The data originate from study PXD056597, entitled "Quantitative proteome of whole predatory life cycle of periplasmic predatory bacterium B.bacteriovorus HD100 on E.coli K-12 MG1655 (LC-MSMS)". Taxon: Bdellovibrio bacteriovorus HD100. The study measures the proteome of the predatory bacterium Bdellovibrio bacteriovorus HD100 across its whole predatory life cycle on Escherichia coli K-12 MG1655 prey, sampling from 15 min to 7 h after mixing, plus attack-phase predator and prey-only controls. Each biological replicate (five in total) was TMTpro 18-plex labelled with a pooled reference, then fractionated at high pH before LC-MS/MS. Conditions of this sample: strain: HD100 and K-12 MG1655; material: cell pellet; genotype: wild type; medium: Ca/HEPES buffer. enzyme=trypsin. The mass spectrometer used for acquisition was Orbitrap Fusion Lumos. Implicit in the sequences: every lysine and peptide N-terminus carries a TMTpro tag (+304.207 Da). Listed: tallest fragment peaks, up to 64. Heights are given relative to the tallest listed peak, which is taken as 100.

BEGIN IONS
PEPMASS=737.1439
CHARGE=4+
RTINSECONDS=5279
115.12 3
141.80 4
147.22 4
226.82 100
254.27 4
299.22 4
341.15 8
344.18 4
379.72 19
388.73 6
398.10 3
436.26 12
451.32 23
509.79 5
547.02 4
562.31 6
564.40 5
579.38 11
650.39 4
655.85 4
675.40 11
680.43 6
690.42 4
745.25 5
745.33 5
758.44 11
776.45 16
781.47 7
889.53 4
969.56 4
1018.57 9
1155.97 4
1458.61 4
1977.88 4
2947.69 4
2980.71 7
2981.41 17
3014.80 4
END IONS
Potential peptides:
* DAALTLEVISGFDPQDSTTTQK: strong
Formula: C116[13C]14H211N27[15N]4O45 | Backbone bonds with an ion: 10 of 21 | From protein: Glutamyl-tRNA(Gln) amidotransferase subunit A (gatA, Q6MRL7) | Observed mass: 2944.546 Da | Residues the ladder does not order: D1-A3, V8-D16, S17-T18
Fragment annotation: {"DPQ internal": 341.15, "y1": 451.32, "b3": 562.31, "y2": 579.38, "b4": 675.40, "y3": 680.43, "b5-18": 758.44, "b5": 776.45, "y4": 781.47, "b6": 889.53, "y6": 969.56, "b7": 1018.57}